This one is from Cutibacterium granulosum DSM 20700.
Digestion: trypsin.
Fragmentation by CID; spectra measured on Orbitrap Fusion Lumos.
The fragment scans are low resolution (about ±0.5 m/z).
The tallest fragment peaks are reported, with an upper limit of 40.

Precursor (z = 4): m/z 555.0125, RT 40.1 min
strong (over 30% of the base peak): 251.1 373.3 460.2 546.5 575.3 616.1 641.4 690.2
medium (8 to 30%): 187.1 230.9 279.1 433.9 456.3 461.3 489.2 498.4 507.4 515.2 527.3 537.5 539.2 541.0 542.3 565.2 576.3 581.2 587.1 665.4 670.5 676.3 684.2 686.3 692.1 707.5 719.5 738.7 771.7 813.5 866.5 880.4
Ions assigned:
m/z 230.9: y4++
m/z 251.1: a2
m/z 279.1: b2
m/z 373.3: y3
m/z 460.2: y4
m/z 489.2: b4-H2O
m/z 498.4: b8++
m/z 507.4: b4
m/z 575.3: y5
m/z 576.3: y5 isotope
m/z 676.3: y6
m/z 771.7: b14++
Peptide: MFIDLHTHSSISDGTDSPTR
Match confidence: 90%
Modified residues: none; Molecular formula: C93H145N27O34S; Precursor error: +1.8 ppm; Share of listed intensity explained: 33%; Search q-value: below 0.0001; Observed mass: 2216.021 Da